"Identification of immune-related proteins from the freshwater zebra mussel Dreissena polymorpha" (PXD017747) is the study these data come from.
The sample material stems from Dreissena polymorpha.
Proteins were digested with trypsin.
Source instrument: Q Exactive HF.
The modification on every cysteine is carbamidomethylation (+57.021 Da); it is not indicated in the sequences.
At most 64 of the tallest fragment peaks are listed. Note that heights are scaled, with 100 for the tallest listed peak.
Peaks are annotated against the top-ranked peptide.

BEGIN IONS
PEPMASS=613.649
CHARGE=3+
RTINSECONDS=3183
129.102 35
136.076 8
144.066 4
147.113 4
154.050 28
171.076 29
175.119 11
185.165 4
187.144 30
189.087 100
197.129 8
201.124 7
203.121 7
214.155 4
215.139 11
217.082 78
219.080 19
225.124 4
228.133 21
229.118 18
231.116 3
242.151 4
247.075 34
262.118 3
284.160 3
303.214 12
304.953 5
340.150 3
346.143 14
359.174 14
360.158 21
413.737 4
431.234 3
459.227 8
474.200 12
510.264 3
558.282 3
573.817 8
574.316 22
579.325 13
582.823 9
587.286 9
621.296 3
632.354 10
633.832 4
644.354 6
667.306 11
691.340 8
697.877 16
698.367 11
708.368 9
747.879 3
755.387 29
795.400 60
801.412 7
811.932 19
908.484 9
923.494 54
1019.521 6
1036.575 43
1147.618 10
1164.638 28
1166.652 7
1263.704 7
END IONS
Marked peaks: 147.113 = y1 | 303.214 = y2 | 579.325 = y4 | 708.368 = y5 | 795.400 = y6 | 923.494 = y7 | 1036.575 = y8 | 1164.638 = y9 | 582.823 = y9(2+) | 1263.704 = y10 | 632.354 = y10(2+) | 697.877 = y11(2+) | 755.387 = y12(2+) | 811.932 = y13(2+) | 217.082 = b2 | 129.102 = y1-H2O | 691.340 = y5-NH3 | 1147.618 = y9-NH3 | 573.817 = y9-H2O(2+) | 189.087 = a2 | 201.124 = int ID-CO | 203.121 = int MV-CO | 214.155 = int QI-CO | 219.080 = int DM-CO | 228.133 = int VQ | 229.118 = int ID | 231.116 = int MV | 242.151 = int QI | 247.075 = int DM | 346.143 = int DMV | 359.174 = int MVQ | 360.158 = int IDM | 459.227 = int IDMV | 474.200 = int DMVQ
Suggested sequence: SEIDMVQIKSEFERK
Match probability: 99%
Modified residues: none
Chemical formula: C79H131N21O27S
Calculated mass: 1837.9244 Da
Intensity explained: 74%
Bonds covered: 12 of 14
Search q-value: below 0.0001
Source protein: Annexin (DPMN_098065, A0A9D4R6A9)
Position in protein: 286-300
Protein's organism: Dreissena polymorpha
Measured neutral mass: 1837.925 Da
Residues whose order the peaks leave open: S1-E2, F12-E13